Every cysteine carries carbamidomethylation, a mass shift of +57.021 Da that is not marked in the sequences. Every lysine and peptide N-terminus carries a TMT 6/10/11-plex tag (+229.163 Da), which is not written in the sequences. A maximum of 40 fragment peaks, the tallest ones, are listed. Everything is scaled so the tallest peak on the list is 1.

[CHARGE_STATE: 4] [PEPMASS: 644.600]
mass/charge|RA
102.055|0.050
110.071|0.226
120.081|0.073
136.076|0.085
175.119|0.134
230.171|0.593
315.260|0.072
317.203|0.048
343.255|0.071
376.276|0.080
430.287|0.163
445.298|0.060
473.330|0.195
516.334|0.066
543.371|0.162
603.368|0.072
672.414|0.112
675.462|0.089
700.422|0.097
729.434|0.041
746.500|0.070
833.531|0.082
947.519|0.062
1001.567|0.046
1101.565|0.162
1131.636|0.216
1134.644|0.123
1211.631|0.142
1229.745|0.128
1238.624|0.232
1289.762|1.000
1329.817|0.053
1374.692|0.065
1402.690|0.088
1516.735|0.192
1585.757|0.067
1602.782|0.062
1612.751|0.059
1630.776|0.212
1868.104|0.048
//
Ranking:
#1 SLLEGQEDHYNNLSASKVL [0.99]
Formula: C107[13C]8H185N27[15N]2O37; Theoretical neutral mass: 2574.3695 Da; Species: Homo sapiens; Measured neutral mass: 2574.371 Da; Residues whose order the peaks leave open: Q6-D8, Y10-L13, S16-L19
Peak assignments: imm E (102.055), imm H (110.071), imm Y (136.076), cleaved tag (230.171), b1 (317.203), b2 (430.287), int ASK (516.334), b3 (543.371), int SASK (603.368), b4 (672.414), y4 (675.462), b5 (729.434), y5 (746.500), y6 (833.531), b8 (1101.565), b9 (1238.624), b12-NH3 (1612.751)

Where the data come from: Sample source (organism): Homo sapiens. Experimental condition: strain: iPSC line with NKX2-1 GFP and SFTPC tdTomato reporters; material: iPSC-derived alveolar epithelial type 2 cells; genotype: doxycycline-inducible KRAS G12D in AAVS1; extract: whole proteome; tmt mix: doxycycline vs vehicle. The proteins had been digested by trypsin. Tandem mass spectra were obtained on Q Exactive HF-X. Charge deconvolution was applied to those fragments whose charge was readable.